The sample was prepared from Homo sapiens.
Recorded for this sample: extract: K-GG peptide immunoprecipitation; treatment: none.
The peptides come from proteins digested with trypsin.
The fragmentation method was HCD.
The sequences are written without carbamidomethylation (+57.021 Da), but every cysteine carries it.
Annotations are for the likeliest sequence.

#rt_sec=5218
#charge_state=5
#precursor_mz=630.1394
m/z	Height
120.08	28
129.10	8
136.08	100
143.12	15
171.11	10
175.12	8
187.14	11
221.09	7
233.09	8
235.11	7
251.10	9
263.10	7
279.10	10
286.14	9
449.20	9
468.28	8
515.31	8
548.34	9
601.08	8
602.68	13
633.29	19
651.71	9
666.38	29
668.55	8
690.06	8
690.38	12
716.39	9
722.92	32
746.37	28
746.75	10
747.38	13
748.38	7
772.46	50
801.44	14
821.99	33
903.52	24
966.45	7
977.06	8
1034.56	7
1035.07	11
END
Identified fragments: y(1) at 175.12; y(12)^2 at 666.38; y(13)^2 at 722.92; y(14)^2 at 772.46; y(14)^3 at 515.31; y(15)^2 at 821.99; y(15)^3 at 548.34; y(16)^2 at 903.52; y(16)^3 at 602.68; y(17)^2 at 977.06; y(17)^3 at 651.71; y(18)^2 at 1034.56; y(18)^3 at 690.06; y(20)^3 at 746.75; b(2) at 279.10; b(6) at 633.29; b(7) at 746.37; b(9) at 966.45; a(2) at 251.10; int. IG-28 at 143.12; int. IG at 171.11; int. YG at 221.09; int. FS at 235.11; int. DF at 263.10; int. GLD at 286.14; int. YGLD at 449.20; immonium F at 120.08; immonium Y at 136.08; y(18)^2+i at 1035.07
Suggested sequence: YDPSIGIYGLDFYVVLGRPGFSIADKKR [0.90]
Formula: C148H224N36O40
Monoisotopic mass: 3145.6601 Da
Error: +0.2 ppm
Source protein: Large ribosomal subunit protein uL5 (RPL11, P62913)
Protein's organism: Homo sapiens
Residues the ladder does not order: Y1-D2, P3-G6, G17-K27